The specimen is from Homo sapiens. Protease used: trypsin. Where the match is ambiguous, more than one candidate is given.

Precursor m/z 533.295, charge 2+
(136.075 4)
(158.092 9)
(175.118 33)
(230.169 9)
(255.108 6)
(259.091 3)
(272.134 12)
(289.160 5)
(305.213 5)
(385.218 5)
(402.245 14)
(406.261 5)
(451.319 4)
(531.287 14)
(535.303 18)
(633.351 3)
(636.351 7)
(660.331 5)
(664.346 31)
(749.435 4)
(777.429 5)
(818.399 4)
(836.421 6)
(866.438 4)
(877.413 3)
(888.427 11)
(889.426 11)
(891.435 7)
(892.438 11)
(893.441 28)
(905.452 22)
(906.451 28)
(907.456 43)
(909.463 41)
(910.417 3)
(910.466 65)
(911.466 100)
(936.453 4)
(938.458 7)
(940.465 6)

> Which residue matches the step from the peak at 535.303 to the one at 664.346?
They sit 129.043 apart, and that matches glutamate (E) (residue mass 129.043).

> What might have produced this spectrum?
(tmtpro)-TEEAVGR
Est. probability: 0.95
Close rivals: nothing close

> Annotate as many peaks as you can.
ion	m/z
y1-NH3+	158.09
y1+	175.12
whole tag	305.21
y4-NH3+	385.22
y4+	402.25
b1+	406.26
y5+	531.29
b2+	535.30
a3+	636.35
y6+	660.33
b3+	664.35

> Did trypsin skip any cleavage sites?
The peptide contains none.

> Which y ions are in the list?
y1, y4, y5 and y6.

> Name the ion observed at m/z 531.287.
m/z 531.287 represents y5+, namely the last 5 residues (EAVGR), charge 1+.

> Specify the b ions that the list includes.
b1, b2 and b3.